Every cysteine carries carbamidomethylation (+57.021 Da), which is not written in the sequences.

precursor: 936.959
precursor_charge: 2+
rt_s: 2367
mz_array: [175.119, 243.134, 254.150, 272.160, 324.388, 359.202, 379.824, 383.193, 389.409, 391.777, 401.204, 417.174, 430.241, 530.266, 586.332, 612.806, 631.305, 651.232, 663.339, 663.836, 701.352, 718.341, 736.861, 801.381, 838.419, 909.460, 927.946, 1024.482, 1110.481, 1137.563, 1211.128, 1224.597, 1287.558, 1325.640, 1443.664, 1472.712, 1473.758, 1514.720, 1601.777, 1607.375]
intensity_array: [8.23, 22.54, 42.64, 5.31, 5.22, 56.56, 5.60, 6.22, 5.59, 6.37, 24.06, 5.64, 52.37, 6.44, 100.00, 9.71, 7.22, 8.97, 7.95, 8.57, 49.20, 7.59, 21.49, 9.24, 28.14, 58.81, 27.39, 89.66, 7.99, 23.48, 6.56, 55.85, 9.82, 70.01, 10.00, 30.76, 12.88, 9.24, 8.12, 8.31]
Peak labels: y1 +R 175.12, y3 +PS 359.20, y4 +A 430.24, y6 +GV 586.33, y7 +N[+0.9840] 701.35, y8 +H 838.42, y9 +A 909.46, y10 +D 1024.48, y11 +I 1137.56, y12 +S 1224.60, y12^2 612.81, y13 +T 1325.64, y13^2 663.34, y14 +F 1472.71, y14^2 736.86, y15 +E 1601.78, y15^2 801.38, b3 +GTI 272.16, b4 +E 401.20, b14 1443.66, b15 +A 1514.72, b3-H2O 254.15, b4-H2O 383.19, b5-H2O 530.27, b6-H2O 631.31, b7-H2O 718.34, parent-H2O^2 927.95, internal IE 243.13, y13^2 iso1 663.84
Candidate: GTIEFTSIDAHN[+0.9840]GVAPSR (confidence 0.99)
Mods: deamidation on N12
Elemental formula: C80H125N23O29
Intensity explained: 91%
Species: Homo sapiens
Residues the ladder does not order: G1-I3, G13-V14, P16-S17

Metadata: Sample organism: Homo sapiens. Fragment ions were generated by HCD.